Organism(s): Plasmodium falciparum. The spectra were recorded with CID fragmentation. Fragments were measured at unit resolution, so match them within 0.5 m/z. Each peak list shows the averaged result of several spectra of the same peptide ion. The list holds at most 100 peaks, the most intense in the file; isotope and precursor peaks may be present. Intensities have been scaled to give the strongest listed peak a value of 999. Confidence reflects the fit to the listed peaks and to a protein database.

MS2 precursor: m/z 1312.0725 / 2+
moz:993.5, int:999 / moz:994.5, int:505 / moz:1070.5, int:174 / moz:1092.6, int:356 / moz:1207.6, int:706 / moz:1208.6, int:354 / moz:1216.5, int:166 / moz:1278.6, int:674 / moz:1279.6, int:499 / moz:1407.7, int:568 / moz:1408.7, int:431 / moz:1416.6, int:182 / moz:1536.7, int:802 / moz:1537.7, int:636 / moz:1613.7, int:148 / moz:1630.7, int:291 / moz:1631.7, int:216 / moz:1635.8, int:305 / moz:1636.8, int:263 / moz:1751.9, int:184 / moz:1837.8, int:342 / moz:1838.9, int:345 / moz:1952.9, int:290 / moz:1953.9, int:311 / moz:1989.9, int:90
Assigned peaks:
mz,ion
993.5,y(9)
1092.6,y(10) +V
1207.6,y(11) +D
1278.6,y(12) +A
1407.7,y(13) +E
1536.7,y(14) +E
1635.8,y(15) +V
1837.8,y(17) +SD
1952.9,y(18) +D
1216.5,b(11)
1416.6,b(13) +EA
1630.7,b(15) +DV
1989.9,b(18) +TEE
1070.5,b(10)-NH3
1613.7,b(15)-NH3
994.5,y(9) isotope
1208.6,y(11) isotope
1279.6,y(12) isotope
1408.7,y(13) isotope
1537.7,y(14) isotope
1631.7,b(15) isotope
1636.8,y(15) isotope
1838.9,y(17) isotope
1953.9,y(18) isotope
Candidate: NNVDDLDSDVEEADVTEESAVETK
Match confidence: 90%
Modifications: none; Elemental formula: C105H167N27O51; Monoisotopic mass: 2622.1304 Da; Matched intensity: 98%; Backbone bonds with an ion: 10 of 23